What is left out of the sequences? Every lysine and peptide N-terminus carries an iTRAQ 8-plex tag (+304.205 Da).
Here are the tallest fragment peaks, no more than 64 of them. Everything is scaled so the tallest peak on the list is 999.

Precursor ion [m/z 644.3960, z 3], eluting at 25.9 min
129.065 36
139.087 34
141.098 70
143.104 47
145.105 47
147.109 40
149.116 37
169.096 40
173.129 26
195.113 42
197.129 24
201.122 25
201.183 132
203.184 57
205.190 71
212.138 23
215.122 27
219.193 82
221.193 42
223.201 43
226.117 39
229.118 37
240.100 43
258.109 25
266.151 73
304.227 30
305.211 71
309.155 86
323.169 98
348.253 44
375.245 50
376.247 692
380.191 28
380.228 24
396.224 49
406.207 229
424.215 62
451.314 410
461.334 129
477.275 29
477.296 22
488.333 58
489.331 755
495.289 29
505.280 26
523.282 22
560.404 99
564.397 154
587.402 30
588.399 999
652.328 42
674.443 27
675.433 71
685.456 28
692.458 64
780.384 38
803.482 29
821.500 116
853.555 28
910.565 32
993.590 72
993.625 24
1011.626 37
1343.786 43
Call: AIVPPAGTVEQIK
Conf.: near certain
Mods: only the fixed ones; Elemental formula: C74[13C]14H151N21[15N]2O24; Theoretical neutral mass: 1930.1713 Da; Precursor mass error: -2.6 ppm; Matched intensity: 76%; Bond coverage: 11 of 12; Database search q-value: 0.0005; Taxon: Thermococcus eurythermalis; Measured neutral mass: 1930.166 Da; Order not shown by the fragments: P5-A6
Annotation: int(AG) = 129.065, int(PA-CO) = 141.098, int(PA) = 169.096, int(TV-CO) = 173.129, int(PP) = 195.113, int(VP) = 197.129, int(TV) = 201.122, int(PAG) = 226.117, int(VE) = 229.118, int(EQ-H2O) = 240.100, int(EQ) = 258.109, int(PPA) = 266.151, whole tag = 305.211, int(PPAG) = 323.169, a1 = 348.253, b1 = 376.247, int(PPAGT) = 424.215, y1 = 451.314, a2 = 461.334, b2 = 489.331, int(PPAGTV) = 523.282, a3 = 560.404, y2 = 564.397, b3 = 588.399, y3-H2O = 674.443, y3-NH3 = 675.433, b4 = 685.456, y3 = 692.458, y4-H2O = 803.482, y4 = 821.500, b6 = 853.555, b7 = 910.565, b8-H2O = 993.590, b8 = 1011.626, y10 = 1343.786

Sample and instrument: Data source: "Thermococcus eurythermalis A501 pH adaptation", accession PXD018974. Organism of origin: Thermococcus eurythermalis. The sample: strain: A501; material: cells; medium: Thermococcales rich medium; time: mid-exponential phase; mixed conditions: pH 4, pH 7 (control), pH 9; genome: CP008887-CP008888. Enzyme used for proteolysis: trypsin. Which instrument? TripleTOF 5600.